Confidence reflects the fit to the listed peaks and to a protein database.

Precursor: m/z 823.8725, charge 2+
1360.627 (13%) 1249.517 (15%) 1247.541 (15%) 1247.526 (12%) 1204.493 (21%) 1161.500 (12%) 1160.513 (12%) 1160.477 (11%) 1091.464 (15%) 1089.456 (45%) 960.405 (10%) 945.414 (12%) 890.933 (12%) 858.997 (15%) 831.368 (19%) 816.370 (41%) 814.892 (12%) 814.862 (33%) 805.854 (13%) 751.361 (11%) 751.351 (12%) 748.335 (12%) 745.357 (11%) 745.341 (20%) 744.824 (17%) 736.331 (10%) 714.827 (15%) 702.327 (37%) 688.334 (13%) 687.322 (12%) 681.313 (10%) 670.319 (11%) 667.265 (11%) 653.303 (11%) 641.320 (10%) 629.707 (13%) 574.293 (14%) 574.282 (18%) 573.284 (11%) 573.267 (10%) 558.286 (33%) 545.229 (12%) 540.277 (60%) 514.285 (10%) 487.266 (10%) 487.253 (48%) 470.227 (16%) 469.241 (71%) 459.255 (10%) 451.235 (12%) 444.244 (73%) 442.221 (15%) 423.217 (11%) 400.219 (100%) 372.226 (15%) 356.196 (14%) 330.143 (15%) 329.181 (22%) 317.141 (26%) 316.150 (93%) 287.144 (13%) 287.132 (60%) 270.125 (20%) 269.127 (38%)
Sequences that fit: {"ASQLSAEEEEEKPAE": "99%"}
Modifications: none; Elemental formula: C67H107N17O31; Mass error: -0.9 ppm; Backbone bonds with an ion: 12 of 14; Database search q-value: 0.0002; From protein: Homeobox protein Hox-B6 (Hoxb6, P09023); Protein positions: 210-224; Organism: Mus musculus
Peak identities: b3-H2O 269.13, b3 287.13, y3 316.15, internal SQL 329.18, b4 400.22, y4 444.24, a5 459.26, b5-H2O 469.24, b5-NH3 470.23, b5 487.25, b6-H2O 540.28, y9 2+ 545.23, b6 558.29, y5 573.28, b7 687.32, y6 702.33, b13 2+ 714.83, y13-NH3 2+ 736.33, y13 2+ 744.82, precursor-H2O 2+ 814.86, b8 816.37, y7 831.37, b9 945.41, y8 960.41, y9 1089.46, y11 1247.53, y12 1360.63

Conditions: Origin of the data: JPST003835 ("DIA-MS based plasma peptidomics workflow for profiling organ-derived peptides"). Biological source: Mus musculus. Sample details: material: kidney; extract: endogenous peptide extract. Measurement was carried out with no protease digestion. Instrument: timsTOF HT.